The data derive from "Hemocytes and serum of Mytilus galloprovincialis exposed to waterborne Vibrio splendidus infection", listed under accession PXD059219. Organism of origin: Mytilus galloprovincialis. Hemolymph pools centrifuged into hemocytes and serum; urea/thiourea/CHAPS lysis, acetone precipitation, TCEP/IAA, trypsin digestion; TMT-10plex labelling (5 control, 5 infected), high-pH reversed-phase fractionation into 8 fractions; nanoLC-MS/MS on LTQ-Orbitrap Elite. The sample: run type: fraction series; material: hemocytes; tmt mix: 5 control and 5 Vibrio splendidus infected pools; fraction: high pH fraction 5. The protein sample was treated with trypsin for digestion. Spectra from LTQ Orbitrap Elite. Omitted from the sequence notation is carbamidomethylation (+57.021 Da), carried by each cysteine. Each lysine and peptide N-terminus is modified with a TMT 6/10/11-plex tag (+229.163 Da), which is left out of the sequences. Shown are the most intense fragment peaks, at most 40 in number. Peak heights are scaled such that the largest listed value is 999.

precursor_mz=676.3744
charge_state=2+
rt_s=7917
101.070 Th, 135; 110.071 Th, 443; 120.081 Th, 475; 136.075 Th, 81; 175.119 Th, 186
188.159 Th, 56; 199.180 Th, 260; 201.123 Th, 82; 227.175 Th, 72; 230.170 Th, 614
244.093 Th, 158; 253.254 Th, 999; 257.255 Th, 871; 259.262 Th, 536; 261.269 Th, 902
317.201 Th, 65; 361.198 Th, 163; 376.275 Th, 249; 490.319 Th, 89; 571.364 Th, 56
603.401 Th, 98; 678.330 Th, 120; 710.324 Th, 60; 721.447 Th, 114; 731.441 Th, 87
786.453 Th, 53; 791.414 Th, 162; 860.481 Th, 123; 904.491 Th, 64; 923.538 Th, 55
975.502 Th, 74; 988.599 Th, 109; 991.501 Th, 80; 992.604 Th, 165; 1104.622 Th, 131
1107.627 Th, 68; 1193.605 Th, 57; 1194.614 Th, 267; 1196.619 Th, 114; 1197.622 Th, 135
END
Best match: FDEGLLSSVR (fairly high, 90%)
Modifications: only the fixed ones | Intensity explained: 22% | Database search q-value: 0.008 | Protein's organism: Mytilus galloprovincialis | Order not fixed by the main ion series: S7-V9
Annotated peaks: 120.081 -> imm. F, 175.119 -> y1, 230.170 -> cleaved tag, 678.330 -> b4, 731.441 -> y7, 791.414 -> b5, 860.481 -> y8, 904.491 -> b6, 975.502 -> y9